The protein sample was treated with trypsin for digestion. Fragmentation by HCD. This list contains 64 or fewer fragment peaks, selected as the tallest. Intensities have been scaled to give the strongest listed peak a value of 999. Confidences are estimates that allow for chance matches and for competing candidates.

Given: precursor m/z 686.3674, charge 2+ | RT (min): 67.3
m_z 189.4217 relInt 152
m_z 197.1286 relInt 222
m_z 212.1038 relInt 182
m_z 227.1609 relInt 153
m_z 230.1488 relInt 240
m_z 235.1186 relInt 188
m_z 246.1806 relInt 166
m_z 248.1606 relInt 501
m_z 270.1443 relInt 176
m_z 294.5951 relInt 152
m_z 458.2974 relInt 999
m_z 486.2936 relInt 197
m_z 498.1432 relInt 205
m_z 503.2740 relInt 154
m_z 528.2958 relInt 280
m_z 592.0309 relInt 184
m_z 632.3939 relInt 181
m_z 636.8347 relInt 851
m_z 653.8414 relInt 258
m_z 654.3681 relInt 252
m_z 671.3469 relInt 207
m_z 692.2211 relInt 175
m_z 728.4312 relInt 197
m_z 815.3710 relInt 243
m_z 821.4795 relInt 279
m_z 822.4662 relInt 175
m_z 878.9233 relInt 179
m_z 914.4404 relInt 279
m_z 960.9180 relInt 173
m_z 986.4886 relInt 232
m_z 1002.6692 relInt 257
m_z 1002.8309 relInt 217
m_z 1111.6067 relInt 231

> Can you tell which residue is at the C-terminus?
Lysine, written K.

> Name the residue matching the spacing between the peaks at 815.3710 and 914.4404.
The gap comes to 99.0694. The residue that fits is valine (V), residue mass 99.0684.

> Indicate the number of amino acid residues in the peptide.
13 residues in total.

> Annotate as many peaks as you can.
197.1286: b2 | 230.1488: y2-H2O | 248.1606: y2 | 270.1443: internal-PAT | 458.2974: y4 | 636.8347: y12(2+) | 654.3681: prec-CH4SO(2+) | 728.4312: y7 | 815.3710: b8 | 914.4404: b9 | 986.4886: y9-NH3 | 1111.6067: y11-CH4SO

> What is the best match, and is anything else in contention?
VPATQM(+15.99)GNVPLTK
Estimated confidence: firm, 99%
Alternatives: n/a

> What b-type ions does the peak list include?
b2, b8 and b9.